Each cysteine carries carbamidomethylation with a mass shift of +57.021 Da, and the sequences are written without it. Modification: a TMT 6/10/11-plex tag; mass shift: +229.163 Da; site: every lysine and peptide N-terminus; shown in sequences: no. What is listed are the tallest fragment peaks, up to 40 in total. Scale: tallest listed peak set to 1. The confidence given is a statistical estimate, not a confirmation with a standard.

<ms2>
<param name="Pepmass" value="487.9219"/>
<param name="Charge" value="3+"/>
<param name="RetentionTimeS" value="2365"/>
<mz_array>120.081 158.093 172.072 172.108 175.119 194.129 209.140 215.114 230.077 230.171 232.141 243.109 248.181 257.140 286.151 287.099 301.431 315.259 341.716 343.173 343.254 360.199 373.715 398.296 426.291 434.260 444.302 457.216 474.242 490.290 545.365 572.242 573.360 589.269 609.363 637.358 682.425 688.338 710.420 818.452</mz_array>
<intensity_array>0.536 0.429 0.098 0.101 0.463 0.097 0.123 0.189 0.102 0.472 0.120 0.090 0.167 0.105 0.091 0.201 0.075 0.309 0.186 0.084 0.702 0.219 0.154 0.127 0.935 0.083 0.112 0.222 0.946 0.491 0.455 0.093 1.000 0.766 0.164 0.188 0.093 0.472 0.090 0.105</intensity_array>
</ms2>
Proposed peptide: LM(+15.99)FHVDNGAGR - very high
Mods: oxidation on M2
Elemental formula: C60[13C]4H101N18[15N]O18S
Monoisotopic mass: 1460.7397 Da
Backbone bonds with an ion: 9 of 10
Neutral mass: 1460.744 Da
Marked peaks: 573.360 b3-CH4SO | 474.242 y5 | 426.291 b2-CH4SO | 589.269 y6 | 343.254 b1 | 120.081 immonium F | 490.290 b2 | 230.171 whole tag | 688.338 y7 | 175.119 y1 | 158.093 y1-NH3 | 315.259 a1 | 457.216 y5-NH3 | 360.199 y4 | 287.099 internal-DNG | 215.114 y2-NH3 | 637.358 b3 | 609.363 a3 | 232.141 y2 | 230.077 internal-DN | 172.072 internal-NG | 572.242 y6-NH3 | 286.151 y3-NH3 | 243.109 internal-NGA | 710.420 b4-CH4SO | 343.173 y4-NH3

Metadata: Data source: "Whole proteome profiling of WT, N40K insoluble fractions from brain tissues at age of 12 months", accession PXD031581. Organism of origin: Mus musculus. The protease used was trypsin. MS instrument: Q Exactive HF | fragmentation: HCD.